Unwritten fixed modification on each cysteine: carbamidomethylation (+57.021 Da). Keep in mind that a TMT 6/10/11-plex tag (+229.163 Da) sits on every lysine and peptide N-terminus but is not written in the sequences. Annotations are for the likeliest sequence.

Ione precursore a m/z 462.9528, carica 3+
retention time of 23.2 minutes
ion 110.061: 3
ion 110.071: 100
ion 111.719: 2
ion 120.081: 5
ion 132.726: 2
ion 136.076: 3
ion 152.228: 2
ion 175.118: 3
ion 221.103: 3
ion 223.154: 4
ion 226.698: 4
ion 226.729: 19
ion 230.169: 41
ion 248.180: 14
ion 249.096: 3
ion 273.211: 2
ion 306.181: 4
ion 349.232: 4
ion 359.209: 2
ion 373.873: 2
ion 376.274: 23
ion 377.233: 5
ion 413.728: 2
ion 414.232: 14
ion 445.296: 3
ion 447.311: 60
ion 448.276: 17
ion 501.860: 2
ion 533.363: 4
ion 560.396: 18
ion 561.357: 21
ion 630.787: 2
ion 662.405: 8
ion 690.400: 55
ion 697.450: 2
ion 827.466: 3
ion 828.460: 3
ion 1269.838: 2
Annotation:
* 376.27 = y1
* 447.31 = y2
* 560.40 = y3
* 697.45 = y4
* 349.23 = y4++
* 377.23 = b1
* 448.28 = b2
* 561.36 = b3
* 690.40 = b4
* 827.47 = b5
* 414.23 = b5++
* 533.36 = a3
* 662.41 = a4
* 110.07 = H immonium
* 120.08 = F immonium
* 230.17 = intact tag
Suggested sequence: FALEHIAK, firm, 99%
Modifications: only the fixed ones; Calculated monoisotopic mass: 1385.8437 Da; Mass error: -5.1 ppm; Share of listed intensity explained: 81%; Bonds covered: 7 of 7; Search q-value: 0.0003; Order not shown by the fragments: none

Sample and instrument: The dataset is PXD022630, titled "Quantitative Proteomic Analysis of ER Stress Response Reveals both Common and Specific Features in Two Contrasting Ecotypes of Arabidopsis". The sample comes from Arabidopsis thaliana. Digestion was done with trypsin. Acquired on Q Exactive with HCD.